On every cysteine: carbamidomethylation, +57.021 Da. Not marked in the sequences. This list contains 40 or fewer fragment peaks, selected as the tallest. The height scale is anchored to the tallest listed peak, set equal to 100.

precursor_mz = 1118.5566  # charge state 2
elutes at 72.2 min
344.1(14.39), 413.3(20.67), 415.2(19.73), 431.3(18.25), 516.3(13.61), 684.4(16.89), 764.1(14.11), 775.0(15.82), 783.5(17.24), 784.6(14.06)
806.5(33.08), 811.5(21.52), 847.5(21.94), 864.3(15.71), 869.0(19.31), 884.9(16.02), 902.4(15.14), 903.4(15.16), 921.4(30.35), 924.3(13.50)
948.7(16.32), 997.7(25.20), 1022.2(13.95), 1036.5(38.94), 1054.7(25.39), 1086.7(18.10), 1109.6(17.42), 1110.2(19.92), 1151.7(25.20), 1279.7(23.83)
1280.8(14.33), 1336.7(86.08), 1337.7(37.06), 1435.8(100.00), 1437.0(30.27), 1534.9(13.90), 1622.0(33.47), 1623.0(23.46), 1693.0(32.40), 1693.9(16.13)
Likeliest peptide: IESTLASVVGKDDDTSGSLWR
P(correct): 0.99
Elemental formula: C95H154N26O36
Matched intensity: 69%
Neutral mass: 2235.099 Da
Residues whose order the peaks leave open: I1-E2, S3-T4, T15-R21
Identified fragments:
m/z 806.5: y7
m/z 921.4: y8 +D
m/z 1036.5: y9 +D
m/z 1151.7: y10 +D
m/z 1279.7: y11 +K
m/z 1336.7: y12 +G
m/z 1435.8: y13 +V
m/z 1534.9: y14 +V
m/z 1622.0: y15 +S
m/z 811.5: y15(2+)
m/z 1693.0: y16 +A
m/z 997.7: y19(2+) +STL
m/z 431.3: b4
m/z 413.3: b4-18
m/z 684.4: b7-18
m/z 783.5: b8-18
m/z 516.3: a5
m/z 903.4: y17(2+) or y8-18
m/z 1109.6: precursor-18(2+)
m/z 1280.8: y11 isotope
m/z 1337.7: y12 isotope
m/z 1623.0: y15 isotope
m/z 1693.9: y16 isotope

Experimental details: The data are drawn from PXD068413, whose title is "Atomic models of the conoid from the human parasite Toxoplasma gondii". Sample from Toxoplasma gondii. Proteins were proteolysed with trypsin. Mass spectrometer used: Orbitrap Eclipse. Expect fragment mass errors of up to 0.5 m/z.